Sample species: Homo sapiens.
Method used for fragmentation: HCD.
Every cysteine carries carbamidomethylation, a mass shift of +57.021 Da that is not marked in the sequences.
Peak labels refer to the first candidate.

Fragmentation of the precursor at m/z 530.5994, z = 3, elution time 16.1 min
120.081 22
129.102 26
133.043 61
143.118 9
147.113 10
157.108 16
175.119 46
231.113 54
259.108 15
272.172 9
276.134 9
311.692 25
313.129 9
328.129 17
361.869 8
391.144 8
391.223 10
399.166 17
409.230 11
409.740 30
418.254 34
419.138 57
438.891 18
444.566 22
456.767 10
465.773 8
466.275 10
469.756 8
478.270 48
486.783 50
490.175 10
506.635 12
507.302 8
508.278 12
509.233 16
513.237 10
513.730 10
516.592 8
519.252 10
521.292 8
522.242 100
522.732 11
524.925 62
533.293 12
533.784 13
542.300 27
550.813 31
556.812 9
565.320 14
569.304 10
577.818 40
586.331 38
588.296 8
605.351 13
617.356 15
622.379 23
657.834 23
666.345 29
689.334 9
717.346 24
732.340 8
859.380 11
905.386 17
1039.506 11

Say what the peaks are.
  175.119 y1
  272.172 y2
  622.379 y5
  311.692 y5^2+
  418.254 y7^2+
  486.783 y8^2+
  550.813 y9^2+
  586.331 y10^2+
  391.223 y10^3+
  666.345 y11^2+
  444.566 y11^3+
  259.108 b2
  419.138 b3
  490.175 b4
  157.108 y1-H2O
  605.351 y5-NH3
  409.740 y7-NH3^2+
  478.270 y8-NH3^2+
  542.300 y9-NH3^2+
  577.818 y10-NH3^2+
  657.834 y11-NH3^2+
  231.113 a2
  391.144 a3
  524.925 prec-NH3^3+
  120.081 imm. F
  133.043 imm. C(cam)

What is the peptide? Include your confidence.
[Gln->pyro-Glu]-QFCAQHGRPPRPR
Estimated confidence: very strong
Other contenders: n/a